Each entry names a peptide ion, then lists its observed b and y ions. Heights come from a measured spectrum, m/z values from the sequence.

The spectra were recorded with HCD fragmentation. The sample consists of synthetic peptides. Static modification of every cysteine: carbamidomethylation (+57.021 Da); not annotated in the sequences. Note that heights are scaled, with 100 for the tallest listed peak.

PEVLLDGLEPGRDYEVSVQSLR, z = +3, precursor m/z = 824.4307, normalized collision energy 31
175.1190 7 y_1
227.1026 70 b_2
326.1711 56 b_3
375.2350 1 y_3
439.2551 18 b_4
503.2936 2 y_4
552.3392 3 b_5
602.3621 1 y_5
667.3661 6 b_6
689.3940 4 y_6
696.3619 1 b_13^2+
704.8626 2 y_12^2+
724.3876 2 b_7
753.3890 60 y_13^2+
788.4625 6 y_7
817.9103 14 y_14^2+
837.4716 1 b_8
842.4149 2 b_15^2+
874.4523 7 y_15^2+
902.9630 100 y_16^2+
917.5051 2 y_8
960.4765 86 y_17^2+
966.5142 2 b_9
1017.0186 80 y_18^2+
1073.5605 76 y_19^2+
1080.5684 5 y_9
1123.0947 62 y_20^2+
1187.6161 21 y_21^2+
1195.5953 2 y_10

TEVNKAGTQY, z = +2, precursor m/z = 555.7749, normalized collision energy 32
182.0812 20 y_1
231.0975 100 b_2
310.1397 4 y_2
330.1660 8 b_3
401.2087 1 b_8^2+
411.1874 2 y_3
440.7298 1 y_8^2+
444.2089 3 b_4
468.2089 1 y_4
539.2460 5 y_5
572.3038 4 b_5
643.3409 5 b_6
667.3409 17 y_6
700.3624 7 b_7
781.3839 38 y_7
801.4101 5 b_8
880.4523 59 y_8
929.4687 3 b_9
1009.4949 3 y_9

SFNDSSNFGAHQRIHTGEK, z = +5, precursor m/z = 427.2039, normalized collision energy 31
147.1128 53 y_1
235.1077 40 b_2
276.1554 4 y_2
333.1768 24 y_3
349.1506 16 b_3
369.2002 30 y_9^3+
392.8793 13 y_10^3+
411.8864 49 y_11^3+
420.7379 8 y_7^2+
434.2245 36 y_4
460.9092 34 y_12^3+
464.1776 26 b_4
484.7672 37 y_8^2+
551.2096 4 b_5
553.2967 64 y_9^2+
571.2834 19 y_5
588.8152 27 y_10^2+
595.2872 4 y_16^3+
617.3260 100 y_11^2+
684.3675 4 y_6
690.8602 35 y_12^2+
747.8817 4 y_13^2+
840.4686 9 y_7
968.5272 4 y_8

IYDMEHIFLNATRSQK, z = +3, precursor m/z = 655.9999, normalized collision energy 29
147.1128 12 y_1
277.1547 14 b_2
392.1816 13 b_3
459.2618 3 y_8^2+
619.3522 5 y_5
657.8675 18 y_11^2+
690.3893 5 y_6
722.3888 11 y_12^2+
787.9090 20 y_13^2+
789.3236 5 b_6
804.4323 16 y_7
845.4225 100 y_14^2+
917.5163 11 y_8
926.9542 78 y_15^2+
1049.4761 4 b_8
1064.5847 20 y_9
1177.6688 5 y_10

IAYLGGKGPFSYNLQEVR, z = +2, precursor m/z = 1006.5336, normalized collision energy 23
175.1190 17 y_1
274.1874 13 y_2
348.1918 32 b_3
403.2299 4 y_3
461.2758 12 b_4
518.2973 6 b_5
531.2885 8 y_4
575.3188 7 b_6
703.4138 39 b_7
719.3779 14 y_12^2+
747.8886 18 y_13^2+
758.4155 10 y_6
760.4352 23 b_8
776.3994 22 y_14^2+
832.9414 34 y_15^2+
914.4730 31 y_16^2+
921.4789 6 y_7
949.9916 12 y_17^2+
1008.5109 13 y_8
1252.6321 32 y_10
1254.6517 6 b_12
1309.6536 100 y_11
1437.7485 10 y_12
1494.7699 7 y_13
1551.7914 24 y_14
1738.8799 7 b_16
1837.9484 8 b_17

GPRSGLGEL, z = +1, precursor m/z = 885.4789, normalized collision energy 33
155.0815 18 b_2
311.1826 65 b_3
398.2146 19 b_4
455.2361 16 b_5
575.3035 15 y_6
731.4046 35 y_7
754.3842 100 b_8

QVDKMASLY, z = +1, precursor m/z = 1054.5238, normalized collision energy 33
228.1343 34 b_2
343.1612 28 b_3
471.2562 44 b_4
584.2748 100 y_5
602.2966 64 b_5
673.3338 77 b_6
712.3698 33 y_6
760.3658 30 b_7
827.3968 29 y_7
873.4499 32 b_8

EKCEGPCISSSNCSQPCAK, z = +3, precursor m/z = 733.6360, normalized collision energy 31
147.1128 8 y_1
218.1499 8 y_2
378.1806 6 y_3
418.1755 6 b_3
425.6809 5 y_7^2+
431.1651 4 b_7^2+
475.2333 100 y_4
531.2231 4 b_9^2+
547.2181 6 b_4
603.2919 8 y_5
690.3239 34 y_6
798.3342 6 y_14^2+
850.3546 29 y_7
964.3975 24 y_8
974.4070 8 b_8
1051.4296 15 y_9
1061.4391 5 b_9
1138.4615 19 y_10
1225.4937 29 y_11
1338.5776 4 y_12

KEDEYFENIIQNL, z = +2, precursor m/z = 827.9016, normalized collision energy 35
132.1019 26 y_1
246.1448 59 y_2
258.1448 9 b_2
373.1718 19 b_3
374.2034 29 y_3
528.2195 15 b_8^2+
665.2777 36 b_5
812.3461 31 b_6
941.3887 32 b_7
1055.4316 100 b_8
1168.5157 93 b_9
1281.5997 28 b_10

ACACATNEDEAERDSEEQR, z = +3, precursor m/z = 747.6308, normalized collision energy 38
175.1190 27 y_1
232.0750 100 b_2
303.1122 24 b_3
303.1775 51 y_2
460.2150 10 y_7^2+
560.2549 10 y_9^2+
624.7762 49 y_10^2+
648.2947 41 y_5
682.2897 23 y_11^2+
746.8110 11 y_12^2+
763.3217 10 y_6
803.8324 12 y_13^2+
854.3563 53 y_14^2+
889.8748 58 y_15^2+
969.8901 64 y_16^2+
1005.4087 93 y_17^2+

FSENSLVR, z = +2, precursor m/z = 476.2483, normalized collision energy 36
175.1190 48 y_1
235.1077 17 b_2
274.1874 21 y_2
364.1503 1 b_3
387.2714 15 y_3
474.3035 33 y_4
478.1932 1 b_4
565.2253 1 b_5
588.3464 67 y_5
717.3890 68 y_6
804.4210 100 y_7

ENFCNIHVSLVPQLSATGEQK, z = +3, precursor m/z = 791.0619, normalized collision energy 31
147.1128 8 y_1
244.0928 13 b_2
275.1714 10 y_2
391.1612 4 b_3
404.2140 2 y_3
461.2354 13 y_4
529.7775 84 y_10^2+
551.2427 5 b_9^2+
562.2831 22 y_5
579.3117 3 y_11^2+
607.7848 2 b_10^2+
633.3203 22 y_6
720.3522 62 y_7
778.3188 4 b_6
797.4334 2 y_15^2+
833.4363 58 y_8
915.3777 11 b_7
961.4949 14 y_9
984.4858 2 b_18^2+
1014.4462 19 b_8
1058.5476 100 y_10
1064.5464 2 y_19^2+
1101.4781 12 b_9
1157.6161 4 y_11
1214.5623 19 b_10
1313.6307 26 b_11
1357.7322 3 y_13

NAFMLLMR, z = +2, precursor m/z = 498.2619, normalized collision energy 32
175.1190 13 y_1
186.0873 32 b_2
266.6674 1 y_4^2+
306.1594 10 y_2
332.1877 1 y_5^2+
333.1557 31 b_3
405.7219 1 y_6^2+
419.2435 25 y_3
464.1962 1 b_4
532.3276 51 y_4
577.2803 1 b_5
663.3680 84 y_5
810.4365 100 y_6
881.4736 8 y_7